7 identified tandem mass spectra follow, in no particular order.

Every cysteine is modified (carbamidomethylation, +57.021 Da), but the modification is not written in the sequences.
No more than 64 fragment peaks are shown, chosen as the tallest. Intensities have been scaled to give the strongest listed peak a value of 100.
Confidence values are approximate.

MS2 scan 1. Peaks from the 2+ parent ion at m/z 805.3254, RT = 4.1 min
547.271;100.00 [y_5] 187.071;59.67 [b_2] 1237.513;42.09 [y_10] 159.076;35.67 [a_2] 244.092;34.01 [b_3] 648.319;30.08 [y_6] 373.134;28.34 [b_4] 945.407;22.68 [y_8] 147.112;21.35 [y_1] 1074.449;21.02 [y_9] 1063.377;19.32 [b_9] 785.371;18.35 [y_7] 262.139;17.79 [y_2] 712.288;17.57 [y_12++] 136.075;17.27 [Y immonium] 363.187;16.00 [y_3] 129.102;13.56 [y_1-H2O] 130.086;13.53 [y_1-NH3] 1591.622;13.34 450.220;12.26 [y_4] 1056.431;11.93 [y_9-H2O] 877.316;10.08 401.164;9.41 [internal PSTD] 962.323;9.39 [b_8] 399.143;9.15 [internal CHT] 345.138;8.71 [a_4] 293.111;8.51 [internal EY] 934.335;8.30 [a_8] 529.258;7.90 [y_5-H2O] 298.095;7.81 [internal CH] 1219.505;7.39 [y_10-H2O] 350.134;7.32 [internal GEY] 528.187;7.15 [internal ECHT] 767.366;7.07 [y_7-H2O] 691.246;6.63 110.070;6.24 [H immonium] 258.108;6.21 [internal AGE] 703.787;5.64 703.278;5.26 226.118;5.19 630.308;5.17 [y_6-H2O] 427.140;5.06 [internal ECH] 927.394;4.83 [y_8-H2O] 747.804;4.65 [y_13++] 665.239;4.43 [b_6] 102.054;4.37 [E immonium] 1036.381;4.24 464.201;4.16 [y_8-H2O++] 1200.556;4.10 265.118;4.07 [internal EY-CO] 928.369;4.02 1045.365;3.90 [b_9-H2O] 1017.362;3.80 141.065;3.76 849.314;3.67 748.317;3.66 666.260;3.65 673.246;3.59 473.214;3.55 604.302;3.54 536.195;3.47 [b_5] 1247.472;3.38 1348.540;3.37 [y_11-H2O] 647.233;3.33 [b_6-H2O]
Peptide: DAGEYECHTPSTDK [very strong, 99%]
Modifications: only the fixed ones | Monoisotopic mass: 1608.6362 Da | Bond coverage: 13 of 13

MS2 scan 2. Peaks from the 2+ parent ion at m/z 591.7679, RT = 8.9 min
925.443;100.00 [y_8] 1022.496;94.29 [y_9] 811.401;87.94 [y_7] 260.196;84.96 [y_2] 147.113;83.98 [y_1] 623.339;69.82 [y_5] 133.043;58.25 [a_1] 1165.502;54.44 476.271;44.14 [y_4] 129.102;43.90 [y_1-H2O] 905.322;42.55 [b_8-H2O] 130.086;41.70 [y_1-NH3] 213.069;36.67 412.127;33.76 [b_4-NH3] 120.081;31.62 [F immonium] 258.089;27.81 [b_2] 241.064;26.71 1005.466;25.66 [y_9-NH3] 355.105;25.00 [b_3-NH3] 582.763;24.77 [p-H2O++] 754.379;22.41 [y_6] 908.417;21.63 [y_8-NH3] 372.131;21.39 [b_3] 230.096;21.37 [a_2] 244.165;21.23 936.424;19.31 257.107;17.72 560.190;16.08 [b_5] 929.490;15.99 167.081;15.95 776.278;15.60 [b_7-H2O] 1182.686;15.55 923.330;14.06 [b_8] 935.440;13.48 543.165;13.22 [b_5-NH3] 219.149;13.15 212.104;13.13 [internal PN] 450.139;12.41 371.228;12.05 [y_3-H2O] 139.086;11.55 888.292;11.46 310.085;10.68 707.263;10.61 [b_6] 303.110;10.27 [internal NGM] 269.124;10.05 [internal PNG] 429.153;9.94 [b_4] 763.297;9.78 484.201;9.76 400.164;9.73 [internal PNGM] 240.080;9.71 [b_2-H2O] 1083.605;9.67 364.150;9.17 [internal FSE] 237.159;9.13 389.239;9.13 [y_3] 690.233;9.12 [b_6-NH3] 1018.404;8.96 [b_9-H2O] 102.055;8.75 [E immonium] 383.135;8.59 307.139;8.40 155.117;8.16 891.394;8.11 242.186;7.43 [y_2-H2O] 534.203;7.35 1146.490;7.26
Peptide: CPNGMFSEIK [very strong, 99%]
Modifications: only the fixed ones | Monoisotopic mass: 1181.5209 Da | Bond coverage: 9 of 9

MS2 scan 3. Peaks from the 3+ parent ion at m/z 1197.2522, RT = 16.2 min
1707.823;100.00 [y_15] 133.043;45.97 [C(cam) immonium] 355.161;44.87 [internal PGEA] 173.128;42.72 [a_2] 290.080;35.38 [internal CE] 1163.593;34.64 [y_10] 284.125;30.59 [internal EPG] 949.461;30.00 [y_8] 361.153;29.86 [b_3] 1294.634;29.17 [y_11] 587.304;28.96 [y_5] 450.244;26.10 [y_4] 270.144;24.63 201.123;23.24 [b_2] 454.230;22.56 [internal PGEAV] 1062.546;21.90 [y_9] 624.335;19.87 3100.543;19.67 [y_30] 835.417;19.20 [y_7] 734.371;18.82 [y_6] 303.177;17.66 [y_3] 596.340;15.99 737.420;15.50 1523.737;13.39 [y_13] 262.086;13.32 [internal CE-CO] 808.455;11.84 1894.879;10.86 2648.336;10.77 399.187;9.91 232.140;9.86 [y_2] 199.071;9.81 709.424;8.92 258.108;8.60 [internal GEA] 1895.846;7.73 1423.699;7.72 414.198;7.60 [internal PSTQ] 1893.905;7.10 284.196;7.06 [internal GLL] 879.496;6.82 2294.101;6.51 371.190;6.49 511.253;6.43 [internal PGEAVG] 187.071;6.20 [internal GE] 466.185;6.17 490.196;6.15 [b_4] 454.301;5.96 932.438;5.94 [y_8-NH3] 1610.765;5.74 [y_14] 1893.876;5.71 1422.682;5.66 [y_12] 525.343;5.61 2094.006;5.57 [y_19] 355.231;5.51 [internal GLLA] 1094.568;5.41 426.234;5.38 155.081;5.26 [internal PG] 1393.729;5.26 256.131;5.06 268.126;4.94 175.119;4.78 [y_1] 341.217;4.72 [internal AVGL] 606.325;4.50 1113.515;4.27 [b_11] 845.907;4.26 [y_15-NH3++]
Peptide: SLCEPGEAVGLLAAQSIGEPSTQMTLNTFHFAGR [very strong, 99%]
Modifications: only the fixed ones | Monoisotopic mass: 3588.7341 Da | Bond coverage: 20 of 33

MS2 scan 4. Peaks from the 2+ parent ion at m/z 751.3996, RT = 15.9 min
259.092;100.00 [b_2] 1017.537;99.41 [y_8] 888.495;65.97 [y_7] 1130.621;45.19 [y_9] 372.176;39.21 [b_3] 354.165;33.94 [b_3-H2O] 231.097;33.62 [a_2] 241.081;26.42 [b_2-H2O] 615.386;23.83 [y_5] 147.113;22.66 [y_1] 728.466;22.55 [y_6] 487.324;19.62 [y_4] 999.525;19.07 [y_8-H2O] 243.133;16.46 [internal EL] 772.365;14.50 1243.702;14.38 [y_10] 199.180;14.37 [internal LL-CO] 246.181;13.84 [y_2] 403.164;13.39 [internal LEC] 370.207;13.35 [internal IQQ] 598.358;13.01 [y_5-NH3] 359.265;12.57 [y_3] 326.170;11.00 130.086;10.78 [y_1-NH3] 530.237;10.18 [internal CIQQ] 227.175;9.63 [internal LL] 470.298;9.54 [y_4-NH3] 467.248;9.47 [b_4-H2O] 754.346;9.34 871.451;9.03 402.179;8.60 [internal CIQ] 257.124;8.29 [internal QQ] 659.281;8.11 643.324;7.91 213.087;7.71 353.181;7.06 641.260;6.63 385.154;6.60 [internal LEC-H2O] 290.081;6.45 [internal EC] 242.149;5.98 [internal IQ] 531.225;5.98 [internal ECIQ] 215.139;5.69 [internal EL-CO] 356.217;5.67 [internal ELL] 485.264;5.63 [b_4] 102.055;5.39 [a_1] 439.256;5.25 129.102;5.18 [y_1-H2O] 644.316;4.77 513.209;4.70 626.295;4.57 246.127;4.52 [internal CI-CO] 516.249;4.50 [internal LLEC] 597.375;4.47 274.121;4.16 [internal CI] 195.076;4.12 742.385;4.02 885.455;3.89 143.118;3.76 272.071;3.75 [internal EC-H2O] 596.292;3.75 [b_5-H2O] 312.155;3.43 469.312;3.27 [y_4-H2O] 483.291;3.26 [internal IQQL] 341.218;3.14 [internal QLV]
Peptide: EELLECIQQLVK [very strong, 99%]
Modifications: only the fixed ones | Monoisotopic mass: 1500.7858 Da | Bond coverage: 10 of 11

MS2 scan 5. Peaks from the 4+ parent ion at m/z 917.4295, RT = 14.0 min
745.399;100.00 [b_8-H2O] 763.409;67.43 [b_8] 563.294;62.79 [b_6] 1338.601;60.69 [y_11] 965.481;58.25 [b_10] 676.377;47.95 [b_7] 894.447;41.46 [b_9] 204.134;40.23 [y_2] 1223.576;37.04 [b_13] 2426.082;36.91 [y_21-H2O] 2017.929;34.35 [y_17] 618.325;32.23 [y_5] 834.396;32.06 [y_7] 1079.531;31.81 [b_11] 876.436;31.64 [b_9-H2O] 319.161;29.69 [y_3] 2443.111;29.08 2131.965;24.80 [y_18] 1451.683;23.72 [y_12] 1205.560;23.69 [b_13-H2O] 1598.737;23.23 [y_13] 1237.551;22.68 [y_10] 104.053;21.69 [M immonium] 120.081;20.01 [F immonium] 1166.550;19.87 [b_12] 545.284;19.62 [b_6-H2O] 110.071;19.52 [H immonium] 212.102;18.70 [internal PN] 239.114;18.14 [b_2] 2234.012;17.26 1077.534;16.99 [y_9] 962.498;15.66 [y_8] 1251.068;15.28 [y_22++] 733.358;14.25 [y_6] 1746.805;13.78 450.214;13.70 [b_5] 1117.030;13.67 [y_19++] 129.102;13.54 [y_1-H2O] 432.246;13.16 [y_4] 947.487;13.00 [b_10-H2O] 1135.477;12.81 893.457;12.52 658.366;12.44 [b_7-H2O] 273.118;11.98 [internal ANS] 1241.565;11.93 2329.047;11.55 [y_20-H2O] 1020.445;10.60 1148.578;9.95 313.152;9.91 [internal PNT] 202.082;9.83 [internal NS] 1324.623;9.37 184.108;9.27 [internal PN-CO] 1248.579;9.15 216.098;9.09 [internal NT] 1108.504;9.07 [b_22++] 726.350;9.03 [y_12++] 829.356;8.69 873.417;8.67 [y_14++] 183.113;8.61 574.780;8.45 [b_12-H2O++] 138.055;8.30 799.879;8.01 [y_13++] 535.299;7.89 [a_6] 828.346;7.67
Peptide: HTGPGLLSMANSGPNTNGSQFFLTCDKTDWLDGK [very strong, 99%]
Modifications: only the fixed ones | Monoisotopic mass: 3665.6879 Da | Bond coverage: 26 of 33

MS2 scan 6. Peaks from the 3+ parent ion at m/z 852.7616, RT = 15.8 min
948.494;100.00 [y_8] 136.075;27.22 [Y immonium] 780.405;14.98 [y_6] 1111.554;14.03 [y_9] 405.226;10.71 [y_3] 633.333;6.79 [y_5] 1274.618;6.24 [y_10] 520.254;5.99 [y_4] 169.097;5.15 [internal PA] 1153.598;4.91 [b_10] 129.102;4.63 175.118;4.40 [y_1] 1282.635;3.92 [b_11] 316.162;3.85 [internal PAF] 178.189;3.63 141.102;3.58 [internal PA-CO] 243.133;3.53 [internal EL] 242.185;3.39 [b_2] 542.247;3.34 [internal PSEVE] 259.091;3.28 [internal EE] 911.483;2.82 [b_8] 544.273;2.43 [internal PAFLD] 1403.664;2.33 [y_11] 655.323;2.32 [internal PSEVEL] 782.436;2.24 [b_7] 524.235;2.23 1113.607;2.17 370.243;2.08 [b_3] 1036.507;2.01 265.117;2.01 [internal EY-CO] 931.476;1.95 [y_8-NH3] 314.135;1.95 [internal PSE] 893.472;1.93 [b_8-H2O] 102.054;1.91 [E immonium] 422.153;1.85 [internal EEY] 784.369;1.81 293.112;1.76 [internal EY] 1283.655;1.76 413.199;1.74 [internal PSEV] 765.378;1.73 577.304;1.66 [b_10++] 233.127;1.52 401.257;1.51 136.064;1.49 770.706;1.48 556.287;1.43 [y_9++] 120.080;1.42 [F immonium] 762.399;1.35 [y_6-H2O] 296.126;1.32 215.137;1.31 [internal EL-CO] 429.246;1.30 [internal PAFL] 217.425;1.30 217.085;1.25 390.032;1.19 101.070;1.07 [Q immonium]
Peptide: LKQPSEVELEEYYPAFLDMVR [very strong, 99%]
Modifications: none | Monoisotopic mass: 2555.2618 Da | Bond coverage: 13 of 20

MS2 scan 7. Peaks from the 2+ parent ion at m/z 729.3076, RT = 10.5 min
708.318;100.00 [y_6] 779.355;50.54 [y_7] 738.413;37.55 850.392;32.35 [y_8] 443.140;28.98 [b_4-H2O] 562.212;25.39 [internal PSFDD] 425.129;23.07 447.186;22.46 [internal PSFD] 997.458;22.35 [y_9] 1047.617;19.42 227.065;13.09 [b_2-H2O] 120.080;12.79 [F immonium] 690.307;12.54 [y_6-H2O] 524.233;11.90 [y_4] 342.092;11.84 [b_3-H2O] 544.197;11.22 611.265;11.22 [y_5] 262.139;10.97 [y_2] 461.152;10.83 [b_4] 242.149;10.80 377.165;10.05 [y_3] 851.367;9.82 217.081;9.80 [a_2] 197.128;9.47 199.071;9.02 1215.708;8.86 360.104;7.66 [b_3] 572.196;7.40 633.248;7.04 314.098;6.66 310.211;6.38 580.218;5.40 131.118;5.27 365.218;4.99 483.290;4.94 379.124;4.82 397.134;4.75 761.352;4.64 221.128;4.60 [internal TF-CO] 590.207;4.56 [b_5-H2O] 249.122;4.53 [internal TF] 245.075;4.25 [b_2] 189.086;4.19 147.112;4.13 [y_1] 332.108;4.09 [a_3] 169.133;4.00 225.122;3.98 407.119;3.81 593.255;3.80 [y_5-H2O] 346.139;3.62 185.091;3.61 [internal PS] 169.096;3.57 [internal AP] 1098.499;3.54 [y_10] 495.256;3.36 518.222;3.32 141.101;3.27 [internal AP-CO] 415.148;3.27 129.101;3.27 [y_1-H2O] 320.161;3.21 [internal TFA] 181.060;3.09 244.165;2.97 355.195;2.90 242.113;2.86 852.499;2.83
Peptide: EDDTFAAPSFDDK [very strong, 99%]
Modifications: none | Monoisotopic mass: 1456.5994 Da | Bond coverage: 11 of 12

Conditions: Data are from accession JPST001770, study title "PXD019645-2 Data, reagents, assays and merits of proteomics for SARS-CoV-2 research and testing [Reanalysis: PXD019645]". Cell line proteomes, deep-scale with peptide fractionation; LC-MS/MS on an Orbitrap Fusion Lumos; reanalysed with MaxQuant. Protease: trypsin. Instrument for these spectra: Orbitrap Fusion Lumos.